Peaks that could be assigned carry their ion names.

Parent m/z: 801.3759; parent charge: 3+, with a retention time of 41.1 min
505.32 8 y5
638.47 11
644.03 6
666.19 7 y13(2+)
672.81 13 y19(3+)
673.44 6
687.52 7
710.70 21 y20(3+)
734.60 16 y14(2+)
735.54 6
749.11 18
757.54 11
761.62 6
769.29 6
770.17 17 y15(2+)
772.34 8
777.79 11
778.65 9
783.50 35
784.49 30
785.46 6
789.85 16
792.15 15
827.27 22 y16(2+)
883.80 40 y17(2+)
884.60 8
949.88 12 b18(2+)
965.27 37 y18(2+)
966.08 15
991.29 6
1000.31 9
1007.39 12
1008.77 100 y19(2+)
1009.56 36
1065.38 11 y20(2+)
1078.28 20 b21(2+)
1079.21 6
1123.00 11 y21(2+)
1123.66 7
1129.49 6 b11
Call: ASDISYINAHGTSTHLNDAGETK
How sure: 99%
PTMs: none
Elemental formula: C100H156N30O39
Intensity explained: 53%
Bond coverage: 12 of 22
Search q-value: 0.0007
Protein's organism: Butyrivibrio fibrisolvens
Order taken from the database: A1-S2, T12-D18, A19-E21, T22-K23

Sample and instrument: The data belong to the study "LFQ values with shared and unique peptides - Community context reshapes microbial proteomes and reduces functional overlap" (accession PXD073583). Protease for the digest: trypsin. Fragmentation type: CID. The fragment scans are low resolution (about ±0.5 m/z).